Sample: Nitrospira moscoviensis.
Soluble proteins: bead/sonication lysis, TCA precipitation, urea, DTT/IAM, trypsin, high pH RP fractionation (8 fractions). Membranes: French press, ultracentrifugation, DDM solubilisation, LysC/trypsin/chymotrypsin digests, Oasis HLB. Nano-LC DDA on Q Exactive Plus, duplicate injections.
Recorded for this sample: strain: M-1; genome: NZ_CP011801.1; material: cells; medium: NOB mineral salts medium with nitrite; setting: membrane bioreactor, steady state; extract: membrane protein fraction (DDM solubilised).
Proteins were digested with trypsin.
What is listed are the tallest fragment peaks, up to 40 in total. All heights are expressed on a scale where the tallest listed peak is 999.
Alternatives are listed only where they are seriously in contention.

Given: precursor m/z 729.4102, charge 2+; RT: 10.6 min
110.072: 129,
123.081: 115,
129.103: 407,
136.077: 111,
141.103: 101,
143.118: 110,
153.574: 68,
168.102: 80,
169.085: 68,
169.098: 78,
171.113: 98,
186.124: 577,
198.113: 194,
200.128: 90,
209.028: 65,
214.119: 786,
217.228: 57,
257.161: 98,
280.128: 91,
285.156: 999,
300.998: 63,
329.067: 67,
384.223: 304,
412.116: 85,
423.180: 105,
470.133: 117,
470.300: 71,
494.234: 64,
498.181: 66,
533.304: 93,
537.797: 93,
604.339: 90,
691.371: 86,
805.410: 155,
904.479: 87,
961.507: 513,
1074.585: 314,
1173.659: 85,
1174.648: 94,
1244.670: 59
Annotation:
129.10  y1-H2O+
143.12  VA-CO internal
171.11  VA internal
186.12  a2+
214.12  b2+
257.16  a3+
285.16  b3+
384.22  b4+
533.30  y5+
537.80  y11++
604.34  y6+
691.37  y7+
805.41  y8+
904.48  y9+
961.51  y10+
1074.59  y11+
1173.66  y12+
Potential peptides: {"NVAVIGVNSAGNSKK": "99%"}
Mods: none | Calculated monoisotopic mass: 1456.7998 Da | Error: +4.2 ppm | Matched intensity: 71% | Backbone bonds with an ion: 9 of 14 | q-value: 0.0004 | Precursor neutral mass: 1456.806 Da | Stretches of unproven order: N1-V2, G11-K15